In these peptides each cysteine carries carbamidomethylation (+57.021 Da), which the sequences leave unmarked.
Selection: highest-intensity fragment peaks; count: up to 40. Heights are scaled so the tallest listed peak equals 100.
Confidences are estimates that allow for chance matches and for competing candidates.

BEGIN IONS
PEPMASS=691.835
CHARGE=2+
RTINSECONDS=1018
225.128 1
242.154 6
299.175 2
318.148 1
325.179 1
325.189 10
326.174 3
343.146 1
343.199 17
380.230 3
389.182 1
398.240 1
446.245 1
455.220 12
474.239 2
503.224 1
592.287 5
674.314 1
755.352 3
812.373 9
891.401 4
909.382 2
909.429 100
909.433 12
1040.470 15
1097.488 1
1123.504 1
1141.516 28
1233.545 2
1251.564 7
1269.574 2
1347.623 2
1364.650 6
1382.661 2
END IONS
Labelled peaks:
mz,ion
592.287,y5
755.352,y6
812.373,y7
909.429,y8
455.220,y8++
1040.470,y9
1141.516,y10
1269.574,y11
242.154,b2
343.199,b3
474.239,b4
1123.504,y10-H2O
1251.564,y11-H2O
325.189,b3-H2O
326.174,b3-NH3
446.245,a4
1382.661,prec
318.148,internal PGY
389.182,internal PGYA
503.224,internal PGYAN
Possible peptides:
  IQTMPGYANTMR (confidence 0.99)
Calculated monoisotopic mass: 1381.6482 Da
Intensity explained: 85%
Cleavages seen: 7 of 11
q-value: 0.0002
Residues the ladder does not order: A8-R12

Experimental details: enzyme=trypsin. Instrument for these spectra: timsTOF Pro.